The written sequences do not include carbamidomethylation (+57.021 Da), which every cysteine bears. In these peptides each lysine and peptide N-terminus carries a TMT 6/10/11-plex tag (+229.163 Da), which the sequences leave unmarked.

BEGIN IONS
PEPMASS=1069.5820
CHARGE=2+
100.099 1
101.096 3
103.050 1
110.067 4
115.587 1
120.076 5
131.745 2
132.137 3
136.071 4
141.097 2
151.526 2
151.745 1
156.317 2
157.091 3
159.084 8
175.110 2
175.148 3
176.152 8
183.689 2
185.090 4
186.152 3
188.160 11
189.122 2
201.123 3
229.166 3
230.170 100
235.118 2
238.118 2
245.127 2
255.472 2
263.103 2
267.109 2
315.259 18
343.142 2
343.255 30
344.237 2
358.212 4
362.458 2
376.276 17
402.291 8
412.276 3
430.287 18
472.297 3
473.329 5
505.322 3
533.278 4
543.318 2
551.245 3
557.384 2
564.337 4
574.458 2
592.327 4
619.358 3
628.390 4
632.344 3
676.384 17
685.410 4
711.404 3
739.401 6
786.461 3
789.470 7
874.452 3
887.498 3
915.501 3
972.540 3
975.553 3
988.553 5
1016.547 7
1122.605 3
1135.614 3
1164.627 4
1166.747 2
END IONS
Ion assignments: 376.276: y1, 505.322: y2, 619.358: y3, 676.384: y4, 789.470: y5, 975.553: y6, 1122.605: y7, 343.255: b1, 430.287: b2, 628.390: b4, 685.410: b5, 786.461: b6, 887.498: b7, 1016.547: b8, 412.276: b2-H2O, 315.259: a1, 402.291: a2, 988.553: a8, 230.170: intact tag
Suggested sequence: LSPTGTTEFWLGNEK
Confidence: very high, 99%
Modifications: only the fixed ones | Calculated monoisotopic mass: 2137.1461 Da | Bond coverage: 13 of 14 | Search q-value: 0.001 | Species: Homo sapiens | Peptide ends: one end was not made by the enzyme | Stretches of unproven order: P3-T4

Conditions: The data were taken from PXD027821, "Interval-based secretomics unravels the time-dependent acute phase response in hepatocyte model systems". Sample source (organism): Homo sapiens. The sample: material: secretome (cell culture supernatant). Digestion: trypsin. The instrument used was Q Exactive.